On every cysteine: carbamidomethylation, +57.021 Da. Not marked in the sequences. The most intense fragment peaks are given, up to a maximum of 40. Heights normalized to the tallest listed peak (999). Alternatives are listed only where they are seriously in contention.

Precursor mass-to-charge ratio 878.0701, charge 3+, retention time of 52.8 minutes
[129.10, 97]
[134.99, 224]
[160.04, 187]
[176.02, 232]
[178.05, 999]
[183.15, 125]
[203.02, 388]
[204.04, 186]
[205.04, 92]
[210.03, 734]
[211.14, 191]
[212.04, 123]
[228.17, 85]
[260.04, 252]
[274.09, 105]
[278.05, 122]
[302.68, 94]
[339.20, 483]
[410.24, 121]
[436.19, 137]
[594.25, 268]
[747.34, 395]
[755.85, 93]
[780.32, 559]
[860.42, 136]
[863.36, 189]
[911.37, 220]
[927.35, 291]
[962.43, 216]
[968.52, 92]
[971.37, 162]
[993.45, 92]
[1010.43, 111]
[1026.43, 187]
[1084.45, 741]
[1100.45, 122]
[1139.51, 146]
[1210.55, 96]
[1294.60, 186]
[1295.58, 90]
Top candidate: [+43.0058]-CYPHPGSELPLQALVM[+15.9949]GEGTCEK (0.70)
Measured neutral mass: 2631.188 Da
Peak labels: 436.19 (y3); 594.25 (y5); 780.32 (y7); 927.35 (y8); 1026.43 (y9); 1139.51 (y10); 1210.55 (y11); 204.04 (b1); 971.37 (b8); 1084.45 (b9); 1294.60 (b11); 747.34 (b13 2+); 129.10 (y1-H2O); 863.36 (y8-CH4SO); 962.43 (y9-CH4SO); 339.20 (internal PLQ); 410.24 (internal PLQA)

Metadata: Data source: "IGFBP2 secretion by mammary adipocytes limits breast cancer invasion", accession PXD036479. The sample was taken from Homo sapiens. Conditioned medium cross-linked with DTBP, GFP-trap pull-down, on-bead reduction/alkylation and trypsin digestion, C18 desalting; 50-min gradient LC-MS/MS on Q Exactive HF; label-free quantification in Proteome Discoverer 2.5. Sample conditions: material: conditioned medium; extract: GFP-trap immunoprecipitation after DTBP cross-linking. Proteins were proteolysed with trypsin. How were the spectra acquired? On Q Exactive HF, using HCD.